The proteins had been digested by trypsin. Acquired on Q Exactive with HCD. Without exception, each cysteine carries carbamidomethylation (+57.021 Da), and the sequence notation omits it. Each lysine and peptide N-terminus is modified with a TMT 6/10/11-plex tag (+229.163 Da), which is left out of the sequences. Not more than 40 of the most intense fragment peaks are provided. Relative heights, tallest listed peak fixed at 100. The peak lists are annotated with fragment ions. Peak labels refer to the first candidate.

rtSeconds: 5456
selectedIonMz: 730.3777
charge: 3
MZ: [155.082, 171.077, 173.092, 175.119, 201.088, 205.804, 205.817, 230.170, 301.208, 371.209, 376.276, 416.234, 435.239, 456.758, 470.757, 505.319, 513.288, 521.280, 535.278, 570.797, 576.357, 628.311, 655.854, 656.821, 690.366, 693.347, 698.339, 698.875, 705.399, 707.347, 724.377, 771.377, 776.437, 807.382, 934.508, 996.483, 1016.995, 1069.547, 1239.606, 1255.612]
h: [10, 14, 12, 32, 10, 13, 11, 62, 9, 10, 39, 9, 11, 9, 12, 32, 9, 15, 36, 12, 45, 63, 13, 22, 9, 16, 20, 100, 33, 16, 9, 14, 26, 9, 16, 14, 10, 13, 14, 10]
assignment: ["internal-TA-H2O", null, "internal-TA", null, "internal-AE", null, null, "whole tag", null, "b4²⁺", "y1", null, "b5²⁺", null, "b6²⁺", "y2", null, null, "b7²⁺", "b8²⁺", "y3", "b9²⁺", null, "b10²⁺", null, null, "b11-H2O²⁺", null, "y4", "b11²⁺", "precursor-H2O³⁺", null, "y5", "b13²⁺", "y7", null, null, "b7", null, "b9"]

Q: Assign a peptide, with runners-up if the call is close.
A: PREEQAEADGTAEAEK (0.99)

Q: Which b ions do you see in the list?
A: b4, b5, b6, b7, b8, b9, b10, b11 and b13.